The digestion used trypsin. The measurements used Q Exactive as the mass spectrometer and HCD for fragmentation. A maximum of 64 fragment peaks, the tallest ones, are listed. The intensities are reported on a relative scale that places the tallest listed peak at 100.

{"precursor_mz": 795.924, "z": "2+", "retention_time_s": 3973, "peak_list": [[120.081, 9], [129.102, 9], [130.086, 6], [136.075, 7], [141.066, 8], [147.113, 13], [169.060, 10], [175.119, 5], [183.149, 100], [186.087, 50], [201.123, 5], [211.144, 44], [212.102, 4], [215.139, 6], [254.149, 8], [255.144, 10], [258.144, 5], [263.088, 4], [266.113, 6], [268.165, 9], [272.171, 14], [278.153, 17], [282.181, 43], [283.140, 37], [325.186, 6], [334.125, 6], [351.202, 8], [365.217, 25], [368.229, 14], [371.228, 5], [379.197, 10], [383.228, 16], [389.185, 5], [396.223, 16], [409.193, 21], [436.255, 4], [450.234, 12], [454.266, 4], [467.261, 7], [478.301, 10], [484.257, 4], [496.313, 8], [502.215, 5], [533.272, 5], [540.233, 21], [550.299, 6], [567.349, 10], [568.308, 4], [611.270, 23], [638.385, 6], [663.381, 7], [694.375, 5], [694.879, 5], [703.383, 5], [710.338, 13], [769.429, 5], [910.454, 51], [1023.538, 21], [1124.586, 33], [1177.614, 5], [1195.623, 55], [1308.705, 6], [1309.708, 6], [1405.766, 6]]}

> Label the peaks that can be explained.
- 183.149: internal-PI-CO
- 1195.623: y11
- 910.454: y8
- 186.087: b2
- 211.144: internal-PI
- 282.181: internal-PIA
- 283.140: b3
- 1124.586: y10
- 611.270: y5
- 540.233: y4
- 1023.538: y9
- 409.193: y3
- 278.153: y2
- 396.223: b4
- 383.228: internal-PIAT
- 368.229: a4
- 147.113: y1
- 710.338: y6
- 450.234: b5-NH3
- 379.197: b4-NH3
- 255.144: a3
- 169.060: b2-NH3
- 129.102: y1-H2O
- 496.313: internal-PIATI
- 467.261: b5
- 663.381: b7-H2O
- 130.086: y1-NH3
- 325.186: internal-NPI
- 215.139: internal-TI
- 550.299: b6-H2O
- 266.113: b3-NH3
- 1309.708: y12 iso1
- 334.125: internal-AMM
- 1308.705: y12
- 1405.766: y13
- 258.144: internal-SVA
- 694.879: y13-H2O²⁺ iso1
- 389.185: internal-SVAM
- 694.375: y13-H2O²⁺
- 1177.614: y11-H2O
- 201.123: internal-LS
- 703.383: y13²⁺
- 371.228: internal-LSVA
- 263.088: internal-MM
- 568.308: b6
- 212.102: internal-NP

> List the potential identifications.
ANPIATILSVAMMMK (prob. 99%)

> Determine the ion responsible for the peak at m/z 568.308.
Ion b6 is the peak at m/z 568.308: the first 6 residues (ANPIAT), charge 1+.

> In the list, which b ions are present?
b2, b3, b4, b5 and b6.

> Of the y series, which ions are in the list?
y1, y2, y3, y4, y5, y6, y8, y9, y10, y11, y12 and y13.